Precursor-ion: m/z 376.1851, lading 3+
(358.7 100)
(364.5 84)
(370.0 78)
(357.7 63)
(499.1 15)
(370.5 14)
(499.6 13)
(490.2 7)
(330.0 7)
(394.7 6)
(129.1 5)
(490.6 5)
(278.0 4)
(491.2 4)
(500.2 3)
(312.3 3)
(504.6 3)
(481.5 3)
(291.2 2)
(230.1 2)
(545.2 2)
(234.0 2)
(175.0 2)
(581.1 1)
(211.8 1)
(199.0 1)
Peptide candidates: {"KSNHNSHSSK selected as M+1": "99%"}
Formula: C44H72N18O17
Theoretical neutral mass: 1124.5323 Da
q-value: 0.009
Protein: RNA polymerase II degradation factor 1 (DEF1, P35732)
Location: 7-16
Residues whose order the peaks leave open: S2-N5, S6-K10
Identified fragments: 370.0 precursor-H2O³⁺ | 499.1 y_9²⁺ | 129.1 y_1-H2O | 291.2 b_5²⁺ | 545.2 y_5 | 581.1 b_5

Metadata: Sample origin: Saccharomyces cerevisiae. The digestion used trypsin. What were the spectra measured on? Orbitrap Eclipse. Low-resolution MS/MS; allow 0.5 m/z on fragment masses.